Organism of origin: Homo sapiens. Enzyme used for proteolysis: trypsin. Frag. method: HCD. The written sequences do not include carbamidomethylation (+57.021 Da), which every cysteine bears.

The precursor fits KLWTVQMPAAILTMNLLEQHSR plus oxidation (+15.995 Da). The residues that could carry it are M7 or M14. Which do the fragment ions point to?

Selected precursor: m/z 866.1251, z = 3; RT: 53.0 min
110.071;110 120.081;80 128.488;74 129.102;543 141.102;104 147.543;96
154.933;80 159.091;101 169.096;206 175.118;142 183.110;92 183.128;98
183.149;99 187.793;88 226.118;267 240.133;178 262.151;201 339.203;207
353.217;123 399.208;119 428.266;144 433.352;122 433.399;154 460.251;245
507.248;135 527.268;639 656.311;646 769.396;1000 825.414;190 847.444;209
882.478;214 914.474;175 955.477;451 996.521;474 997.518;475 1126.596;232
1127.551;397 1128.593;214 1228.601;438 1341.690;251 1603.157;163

With the modification at M7, the peptide reads KLWTVQM[Oxidation]PAAILTMNLLEQHSR. Fits M7, not M14: y9 at 1127.551, y10 at 1228.601 and y11 at 1341.690.

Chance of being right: 99%
Assignments: 175.118 -> y1, 262.151 -> y2, 399.208 -> y3, 527.268 -> y4, 656.311 -> y5, 769.396 -> y6, 882.478 -> y7, 996.521 -> y8, 1127.551 -> y9, 1228.601 -> y10, 1341.690 -> y11, 847.444 -> y15 2+, 428.266 -> b3, 141.102 -> int. PA-CO, 169.096 -> int. PA, 240.133 -> int. PAA, 353.217 -> int. PAAI, 110.071 -> imm H, 159.091 -> imm W, 997.518 -> y8 isotope